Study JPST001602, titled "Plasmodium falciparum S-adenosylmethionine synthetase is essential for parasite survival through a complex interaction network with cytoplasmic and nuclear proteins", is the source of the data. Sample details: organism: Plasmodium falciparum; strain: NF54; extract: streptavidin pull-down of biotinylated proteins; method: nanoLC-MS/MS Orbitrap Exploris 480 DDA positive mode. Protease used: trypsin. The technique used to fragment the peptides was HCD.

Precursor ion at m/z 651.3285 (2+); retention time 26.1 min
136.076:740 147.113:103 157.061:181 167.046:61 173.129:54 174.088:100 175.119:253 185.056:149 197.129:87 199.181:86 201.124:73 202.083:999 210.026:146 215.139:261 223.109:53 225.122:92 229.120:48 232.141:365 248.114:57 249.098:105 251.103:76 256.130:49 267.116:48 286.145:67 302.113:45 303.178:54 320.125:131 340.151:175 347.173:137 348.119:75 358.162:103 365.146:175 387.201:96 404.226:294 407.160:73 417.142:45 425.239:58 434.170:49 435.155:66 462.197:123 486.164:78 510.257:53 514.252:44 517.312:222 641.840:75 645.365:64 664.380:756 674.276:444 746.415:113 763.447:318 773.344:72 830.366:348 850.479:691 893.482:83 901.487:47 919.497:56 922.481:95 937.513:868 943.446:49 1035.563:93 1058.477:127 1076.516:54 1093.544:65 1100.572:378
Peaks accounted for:
  175.119 y1
  303.178 y2
  404.226 y3
  517.312 y4
  664.380 y5
  763.447 y6
  850.479 y7
  937.513 y8
  1100.572 y9
  202.083 b2
  365.146 b3
  387.201 y3-17
  746.415 y6-17
  919.497 y8-18
  185.056 b2-17
  348.119 b3-17
  434.170 b4-18
  435.155 b4-17
  174.088 a2
  197.129 internal IT-18
  215.139 internal IT
  223.109 internal YS-28
  251.103 internal YS
  136.076 immonium Y
Proposed sequence: SNYSSVFITQR
Reliability: 0.99
Molecular formula: C57H88N16O19
Calculated monoisotopic mass: 1300.6412 Da
Error: +1.0 ppm
Backbone bonds with an ion: 9 of 10
Order not fixed by the main ion series: S1-N2